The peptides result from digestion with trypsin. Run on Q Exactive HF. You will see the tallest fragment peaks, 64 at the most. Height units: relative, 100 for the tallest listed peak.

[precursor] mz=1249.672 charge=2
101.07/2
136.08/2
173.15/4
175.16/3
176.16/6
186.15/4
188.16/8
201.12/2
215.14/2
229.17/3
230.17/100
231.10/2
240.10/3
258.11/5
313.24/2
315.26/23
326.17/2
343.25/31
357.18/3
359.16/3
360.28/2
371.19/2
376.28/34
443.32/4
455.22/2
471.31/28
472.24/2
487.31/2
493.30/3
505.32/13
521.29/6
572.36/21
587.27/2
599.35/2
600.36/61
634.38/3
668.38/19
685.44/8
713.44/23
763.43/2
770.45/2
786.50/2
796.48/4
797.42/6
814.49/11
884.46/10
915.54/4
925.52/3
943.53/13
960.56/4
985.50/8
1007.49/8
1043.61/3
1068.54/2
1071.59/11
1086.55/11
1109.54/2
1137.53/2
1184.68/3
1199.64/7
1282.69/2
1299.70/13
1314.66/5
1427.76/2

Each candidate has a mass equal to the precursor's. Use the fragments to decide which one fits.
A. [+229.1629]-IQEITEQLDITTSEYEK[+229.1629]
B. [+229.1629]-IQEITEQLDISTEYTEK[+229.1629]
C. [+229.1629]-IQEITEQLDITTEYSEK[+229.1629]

A ([+229.1629]-IQEITEQLDITTSEYEK[+229.1629]). Matched b and y fragment ions: 19 for A, 15 for B and 17 for C.

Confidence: very strong
Annotation:
mz,ion
376.28,y1
505.32,y2
668.38,y3
797.42,y4
884.46,y5
985.50,y6
1086.55,y7
1199.64,y8
1314.66,y9
1427.76,y10
343.25,b1
471.31,b2
600.36,b3
713.44,b4
814.49,b5
943.53,b6
1071.59,b7
1184.68,b8
1299.70,b9
487.31,y2-H2O
1068.54,y7-H2O
796.48,b5-H2O
925.52,b6-H2O
1282.69,b9-NH3
315.26,a1
443.32,a2
572.36,a3
685.44,a4
786.50,a5
915.54,a6
215.14,int. IT
231.10,int. TE
240.10,int. QE-H2O
258.11,int. QE
357.18,int. QLD
359.16,int. TEQ
371.19,int. QEI
472.24,int. QEIT
101.07,imm. Q
136.08,imm. Y
230.17,whole tag